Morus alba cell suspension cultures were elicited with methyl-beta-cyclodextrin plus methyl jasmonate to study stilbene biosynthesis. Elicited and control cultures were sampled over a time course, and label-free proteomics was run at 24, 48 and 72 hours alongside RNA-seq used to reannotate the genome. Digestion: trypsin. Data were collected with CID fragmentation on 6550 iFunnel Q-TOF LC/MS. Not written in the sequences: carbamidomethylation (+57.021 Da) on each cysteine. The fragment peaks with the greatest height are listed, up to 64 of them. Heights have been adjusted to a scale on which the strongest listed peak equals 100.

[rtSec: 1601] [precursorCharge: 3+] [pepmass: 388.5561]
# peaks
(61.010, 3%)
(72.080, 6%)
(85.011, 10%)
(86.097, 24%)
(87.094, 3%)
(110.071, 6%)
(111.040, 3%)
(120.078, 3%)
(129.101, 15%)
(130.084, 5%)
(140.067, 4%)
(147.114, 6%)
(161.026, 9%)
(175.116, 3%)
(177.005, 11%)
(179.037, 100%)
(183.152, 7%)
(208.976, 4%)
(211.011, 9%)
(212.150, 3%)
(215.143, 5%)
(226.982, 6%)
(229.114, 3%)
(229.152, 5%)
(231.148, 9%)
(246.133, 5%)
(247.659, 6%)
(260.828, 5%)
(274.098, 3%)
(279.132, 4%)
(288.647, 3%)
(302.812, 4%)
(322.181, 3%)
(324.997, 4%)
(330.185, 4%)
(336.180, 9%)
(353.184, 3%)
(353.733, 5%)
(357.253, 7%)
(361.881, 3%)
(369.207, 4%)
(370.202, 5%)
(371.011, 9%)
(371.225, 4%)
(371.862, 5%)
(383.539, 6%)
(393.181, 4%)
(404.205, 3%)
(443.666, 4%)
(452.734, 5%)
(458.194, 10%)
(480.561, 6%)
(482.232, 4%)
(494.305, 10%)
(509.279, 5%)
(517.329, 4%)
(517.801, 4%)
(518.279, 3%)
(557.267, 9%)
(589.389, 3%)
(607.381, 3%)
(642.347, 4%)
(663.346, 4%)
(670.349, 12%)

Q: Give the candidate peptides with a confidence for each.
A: {"RGEDVIHPLK": "98%"}

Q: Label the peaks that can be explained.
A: 72.080 = imm V; 86.097 = imm L/I; 110.071 = imm H; 129.101 = y1-H2O; 130.084 = y1-NH3; 147.114 = y1; 247.659 = y4++; 279.132 = b5++; 353.733 = y6++; 357.253 = y3; 404.205 = b7++; 452.734 = b8++; 458.194 = b4; 494.305 = y4; 509.279 = b9++; 557.267 = b5; 607.381 = y5; 670.349 = b6

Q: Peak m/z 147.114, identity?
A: The peak at m/z 147.114 comes from y1, that is, the last residue (K), charge 1+.

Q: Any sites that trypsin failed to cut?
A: The enzyme failed to cut after R1, giving a count of 1.

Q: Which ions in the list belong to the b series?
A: b4, b5, b6, b7, b8 and b9.

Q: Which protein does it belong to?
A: DnaJ-like protein (L484_012593, W9QKT3, Morus notabilis), residues 117 to 126.